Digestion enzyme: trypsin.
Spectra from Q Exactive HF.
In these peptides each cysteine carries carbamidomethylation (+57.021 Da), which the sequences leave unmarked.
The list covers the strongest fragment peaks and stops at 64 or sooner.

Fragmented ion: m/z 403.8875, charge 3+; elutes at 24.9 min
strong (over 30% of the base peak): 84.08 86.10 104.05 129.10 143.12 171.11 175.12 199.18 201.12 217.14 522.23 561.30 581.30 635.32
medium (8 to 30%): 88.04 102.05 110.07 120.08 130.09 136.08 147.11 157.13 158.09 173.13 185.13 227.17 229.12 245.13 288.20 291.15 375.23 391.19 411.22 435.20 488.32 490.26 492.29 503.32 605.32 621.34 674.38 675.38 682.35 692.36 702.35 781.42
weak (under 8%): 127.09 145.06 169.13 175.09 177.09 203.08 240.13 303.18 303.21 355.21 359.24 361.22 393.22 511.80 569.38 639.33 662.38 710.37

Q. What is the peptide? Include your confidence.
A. VESLVTPEAHK
Estimated confidence: 99%

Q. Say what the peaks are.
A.
- imm(L/I), 86.10
- y1-H2O, 129.10
- a2, 201.12
- imm(K-NH3), 84.08
- y5, 581.30
- imm(H), 110.07
- y1, 147.11
- b2, 229.12
- y7, 781.42
- y1-NH3, 130.09
- imm(E), 102.05
- y6, 682.35
- y5 2+, 291.15
- internal PEAH, 435.20
- b4-H2O, 411.22
- y3, 355.21

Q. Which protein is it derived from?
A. DDHD domain-containing protein (A0A7M7GF13), residues 1186 to 1196; it is shared, with other genes numbering 8.

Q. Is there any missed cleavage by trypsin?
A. None.

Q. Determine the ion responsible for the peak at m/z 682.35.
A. It is y6 at m/z 682.35: the last 6 residues (TPEAHK), charge 1+.